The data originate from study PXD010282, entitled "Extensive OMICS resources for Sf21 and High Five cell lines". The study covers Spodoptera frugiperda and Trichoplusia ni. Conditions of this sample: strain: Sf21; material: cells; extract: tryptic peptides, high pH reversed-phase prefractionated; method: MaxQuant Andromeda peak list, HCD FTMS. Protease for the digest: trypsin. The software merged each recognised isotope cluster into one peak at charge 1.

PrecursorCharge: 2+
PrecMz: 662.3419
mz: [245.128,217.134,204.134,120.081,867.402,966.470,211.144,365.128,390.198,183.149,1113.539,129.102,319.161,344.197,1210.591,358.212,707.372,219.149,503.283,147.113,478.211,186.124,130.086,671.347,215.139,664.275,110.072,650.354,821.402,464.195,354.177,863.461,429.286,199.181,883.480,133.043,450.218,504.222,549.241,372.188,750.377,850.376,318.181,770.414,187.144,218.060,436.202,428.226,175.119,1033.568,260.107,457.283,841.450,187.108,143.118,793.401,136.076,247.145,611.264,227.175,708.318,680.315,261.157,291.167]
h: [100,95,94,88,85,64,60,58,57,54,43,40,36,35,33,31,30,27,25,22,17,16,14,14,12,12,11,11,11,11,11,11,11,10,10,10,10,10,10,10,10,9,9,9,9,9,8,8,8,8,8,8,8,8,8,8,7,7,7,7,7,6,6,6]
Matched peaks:
m/z 120.081: imm(F)
m/z 129.102: y1-H2O
m/z 130.086: y1-NH3
m/z 133.043: imm(C(cam))
m/z 147.113: y1
m/z 183.149: a2
m/z 186.124: y2-H2O
m/z 187.108: y2-NH3
m/z 204.134: y2
m/z 211.144: b2
m/z 217.134: int. PF-CO
m/z 218.060: int. C[Carbamidomethyl]G
m/z 219.149: int. FV-CO
m/z 245.128: int. PF
m/z 247.145: int. FV
m/z 260.107: int. VC[Carbamidomethyl]
m/z 318.181: int. GFI
m/z 319.161: y3
m/z 344.197: int. PFV
m/z 358.212: b3
m/z 365.128: int. C[Carbamidomethyl]GF
m/z 372.188: y4-H2O
m/z 390.198: y4
m/z 429.286: a4
m/z 457.283: b4
m/z 464.195: int. FVC[Carbamidomethyl]G
m/z 478.211: int. C[Carbamidomethyl]GFI
m/z 503.283: y5
m/z 650.354: y6
m/z 707.372: y7
m/z 708.318: int. PFVC[Carbamidomethyl]GF
m/z 793.401: a7
m/z 821.402: b7
m/z 850.376: y8-NH3
m/z 867.402: y8
m/z 966.470: y9
m/z 1113.539: y10
m/z 1210.591: y11
Plausible peptides:
* LPFVC[Carbamidomethyl]GFIADGK: very strong, 99%
Modified residues: carbamidomethylation on C5
Calculated monoisotopic mass: 1322.6693 Da
Matched intensity: 84%
Bonds covered: 11 of 11
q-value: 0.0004